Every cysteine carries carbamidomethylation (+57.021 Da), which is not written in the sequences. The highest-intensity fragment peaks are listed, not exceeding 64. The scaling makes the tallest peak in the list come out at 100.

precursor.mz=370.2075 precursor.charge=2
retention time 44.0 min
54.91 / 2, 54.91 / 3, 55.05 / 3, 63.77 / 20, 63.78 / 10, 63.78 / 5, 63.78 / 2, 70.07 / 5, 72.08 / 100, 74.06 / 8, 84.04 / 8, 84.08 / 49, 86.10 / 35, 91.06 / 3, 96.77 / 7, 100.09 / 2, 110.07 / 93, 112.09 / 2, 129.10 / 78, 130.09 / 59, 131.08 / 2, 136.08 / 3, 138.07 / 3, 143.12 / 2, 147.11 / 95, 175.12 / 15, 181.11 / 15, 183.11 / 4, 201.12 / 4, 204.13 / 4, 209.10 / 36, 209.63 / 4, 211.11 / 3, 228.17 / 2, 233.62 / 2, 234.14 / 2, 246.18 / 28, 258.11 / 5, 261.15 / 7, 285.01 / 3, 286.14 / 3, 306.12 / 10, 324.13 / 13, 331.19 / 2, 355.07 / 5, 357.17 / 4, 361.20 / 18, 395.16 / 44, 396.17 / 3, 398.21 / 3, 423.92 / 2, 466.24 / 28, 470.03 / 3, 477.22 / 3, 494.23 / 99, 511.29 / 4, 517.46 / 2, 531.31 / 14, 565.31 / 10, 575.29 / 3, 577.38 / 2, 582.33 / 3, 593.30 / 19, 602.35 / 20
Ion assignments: 72.08 [Imm-V], 494.23 [b(5)], 147.11 [y(1)], 110.07 [Imm-H], 129.10 [y(1)-18], 130.09 [y(1)-17], 84.08 [Imm-K-17], 395.16 [b(4)], 209.10 [b(2)], 466.24 [a(5)], 246.18 [y(2)], 602.35 [y(6)], 593.30 [b(6)], 361.20 [precursor-18^2+], 181.11 [a(2)], 531.31 [y(5)], 324.13 [b(3)], 565.31 [a(6)], 306.12 [b(3)-18], 258.11 [int. ADA], 357.17 [int. ADAV], 575.29 [b(6)-18], 228.17 [y(2)-18]
Best match: HADAVVK
Probability correct: 99%
Modifications: none | Theoretical neutral mass: 738.4024 Da | Cleavages seen: 6 of 6 | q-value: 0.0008 | Neutral mass: 738.400 Da

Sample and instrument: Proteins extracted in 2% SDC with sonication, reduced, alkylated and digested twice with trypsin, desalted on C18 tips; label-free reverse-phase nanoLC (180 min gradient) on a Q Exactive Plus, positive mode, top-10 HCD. Sample conditions: organism: Synechococcus; treatment: cyanophage infection. Protein digestion was performed with trypsin. Frag. method: HCD.